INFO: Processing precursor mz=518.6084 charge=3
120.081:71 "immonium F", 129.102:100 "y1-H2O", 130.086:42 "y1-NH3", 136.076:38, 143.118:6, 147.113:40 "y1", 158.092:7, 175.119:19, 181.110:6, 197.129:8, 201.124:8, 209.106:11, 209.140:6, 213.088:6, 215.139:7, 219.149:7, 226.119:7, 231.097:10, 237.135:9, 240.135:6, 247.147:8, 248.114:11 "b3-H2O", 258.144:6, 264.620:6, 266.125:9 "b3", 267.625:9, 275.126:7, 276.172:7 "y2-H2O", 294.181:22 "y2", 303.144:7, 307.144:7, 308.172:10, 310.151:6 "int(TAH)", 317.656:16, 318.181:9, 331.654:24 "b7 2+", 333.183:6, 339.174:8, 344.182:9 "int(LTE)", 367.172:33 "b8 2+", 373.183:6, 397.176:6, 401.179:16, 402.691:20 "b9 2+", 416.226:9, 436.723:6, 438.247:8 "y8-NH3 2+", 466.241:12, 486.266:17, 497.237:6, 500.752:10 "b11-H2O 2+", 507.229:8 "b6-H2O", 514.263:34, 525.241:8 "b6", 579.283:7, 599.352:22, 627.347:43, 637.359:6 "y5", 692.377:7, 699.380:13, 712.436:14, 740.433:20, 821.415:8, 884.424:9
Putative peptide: GAHSTAHAALTELFK - confident, 99%
Mods: none; Elemental formula: C69H108N20O21; Backbone bonds with an ion: 8 of 14; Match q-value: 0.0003; Protein match: cysteine desulfurase (TDE_0679, Q73PW6); Order not shown by the fragments: G1-H3, S4-A6, T11-L13
Apparently also in the isolation window: DREIILLGTAHVSK (3+), giving b3 at 401.18; b4 at 514.26; b5 at 627.35; y7 at 699.38; b6 at 740.43

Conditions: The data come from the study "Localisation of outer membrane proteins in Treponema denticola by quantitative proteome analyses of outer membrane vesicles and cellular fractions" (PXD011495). The sample derives from Treponema denticola ATCC 35405. Conditions of this sample: strain: ATCC 35405. Digestion was done with trypsin. MS instrument: Q Exactive | fragmentation: HCD.